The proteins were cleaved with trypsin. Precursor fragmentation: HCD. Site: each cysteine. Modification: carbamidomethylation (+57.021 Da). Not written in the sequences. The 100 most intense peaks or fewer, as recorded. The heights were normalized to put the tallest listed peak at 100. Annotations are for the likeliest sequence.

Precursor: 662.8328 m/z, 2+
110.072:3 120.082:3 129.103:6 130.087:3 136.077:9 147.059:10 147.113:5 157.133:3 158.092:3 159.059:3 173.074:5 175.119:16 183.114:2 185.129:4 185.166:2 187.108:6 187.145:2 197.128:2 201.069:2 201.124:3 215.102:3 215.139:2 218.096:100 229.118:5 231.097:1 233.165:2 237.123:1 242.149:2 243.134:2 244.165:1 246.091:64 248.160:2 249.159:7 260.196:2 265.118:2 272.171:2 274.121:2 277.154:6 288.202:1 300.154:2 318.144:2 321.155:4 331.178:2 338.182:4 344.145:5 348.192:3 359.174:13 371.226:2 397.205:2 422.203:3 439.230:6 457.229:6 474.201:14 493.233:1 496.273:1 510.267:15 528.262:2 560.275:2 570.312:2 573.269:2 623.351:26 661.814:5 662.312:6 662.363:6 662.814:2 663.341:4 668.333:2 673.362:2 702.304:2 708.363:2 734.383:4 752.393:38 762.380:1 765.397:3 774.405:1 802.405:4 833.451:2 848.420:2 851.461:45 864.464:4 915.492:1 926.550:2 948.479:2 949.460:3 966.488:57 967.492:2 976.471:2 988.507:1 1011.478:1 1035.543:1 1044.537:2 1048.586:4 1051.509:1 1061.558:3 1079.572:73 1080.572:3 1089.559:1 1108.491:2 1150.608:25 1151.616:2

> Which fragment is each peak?
y1 +R	175.119
y2 +Y	338.182
y3 +T	439.230
y4 +A	510.267
y5 +I	623.351
y6 +E	752.393
y7 +V	851.461
y8 +D	966.488
y9 +L	1079.572
y10 +A	1150.608
b2 +[Carbamyl]-MA	246.091
b3 +L	359.174
b4 +D	474.201
b5 +V	573.269
y1-NH3	158.092
y2-NH3	321.155
y3-NH3	422.203
y6-H2O	734.383
y7-H2O	833.451
y8-H2O	948.479
y8-NH3	949.460
y9-H2O	1061.558
a1	147.059
a2	218.096
a3	331.178
internal AL-CO	157.133
internal AL	185.129
internal DV-CO	187.108
internal LD-CO	201.124
internal DV	215.102
internal EI-CO	215.139
internal LD	229.118
internal TY-CO	237.123
internal EI	243.134
internal TY	265.118
internal ALD	300.154
internal DVE	344.145
internal LDVE	457.229
immonium Y	136.077
y8 iso1	967.492
y9 iso1	1080.572
y10 iso1	1151.616

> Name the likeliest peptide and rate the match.
[Carbamyl]-MALDVEIATYR, confident, 99%

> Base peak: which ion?
Peak m/z 218.096 -> a2: the first 2 residues (MA), charge 1+, minus CO.

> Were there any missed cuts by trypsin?
No missed sites.

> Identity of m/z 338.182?
Assignment for m/z 338.182: y2, i.e. the last 2 residues (YR), charge 1+.

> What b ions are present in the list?
b2, b3, b4 and b5.